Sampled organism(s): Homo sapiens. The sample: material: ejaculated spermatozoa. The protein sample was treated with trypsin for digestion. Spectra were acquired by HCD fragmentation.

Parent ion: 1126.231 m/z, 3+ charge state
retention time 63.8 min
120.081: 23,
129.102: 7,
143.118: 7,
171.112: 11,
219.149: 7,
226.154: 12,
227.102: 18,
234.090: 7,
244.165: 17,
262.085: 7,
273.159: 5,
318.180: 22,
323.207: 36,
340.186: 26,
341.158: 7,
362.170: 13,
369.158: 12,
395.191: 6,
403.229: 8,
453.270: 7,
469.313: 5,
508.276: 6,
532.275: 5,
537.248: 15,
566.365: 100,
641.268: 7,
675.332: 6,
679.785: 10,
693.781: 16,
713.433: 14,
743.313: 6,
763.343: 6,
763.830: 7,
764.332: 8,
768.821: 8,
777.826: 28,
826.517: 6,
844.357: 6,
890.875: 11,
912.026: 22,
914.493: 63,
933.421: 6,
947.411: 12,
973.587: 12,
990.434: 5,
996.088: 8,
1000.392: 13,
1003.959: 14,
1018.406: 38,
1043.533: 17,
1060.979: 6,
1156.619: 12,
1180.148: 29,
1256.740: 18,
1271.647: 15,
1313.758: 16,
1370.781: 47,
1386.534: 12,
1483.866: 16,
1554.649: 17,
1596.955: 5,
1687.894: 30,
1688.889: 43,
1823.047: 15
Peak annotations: 120.081 -> F immonium | 129.102 -> y1-H2O | 226.154 -> y2-H2O | 244.165 -> y2 | 262.085 -> a2 | 323.207 -> internal PPK | 340.186 -> internal PEL | 395.191 -> internal PAPE | 453.270 -> internal PELL | 469.313 -> y4 | 508.276 -> internal PAPEL | 566.365 -> y5 | 713.433 -> y6 | 826.517 -> y7 | 912.026 -> y17^2 | 947.411 -> b16^2 | 973.587 -> y8 | 1060.979 -> b19^2 | 1256.740 -> y11 | 1313.758 -> y12 | 1370.781 -> y13 | 1386.534 -> b11 | 1483.866 -> y14 | 1596.955 -> y15 | 1823.047 -> y17
Shortlist:
  [Acetyl]-SC[Carbamidomethyl]DKTHTC[Carbamidomethyl]PPC[Carbamidomethyl]PAPELLGGPSVFLFPPKPK: 90%
Mods: acetylation on the N-terminus, carbamidomethylation on C2, carbamidomethylation on C8 and carbamidomethylation on C11
Formula: C152H234N38O43S3
Calculated mass: 3375.6454 Da
Explained intensity: 44%
Cleavages seen: 13 of 29
Neutral mass: 3375.671 Da
Order not fixed by the main ion series: S1-C11, P12-A13, P14-E15, P20-V22, P27-K28, P29-K30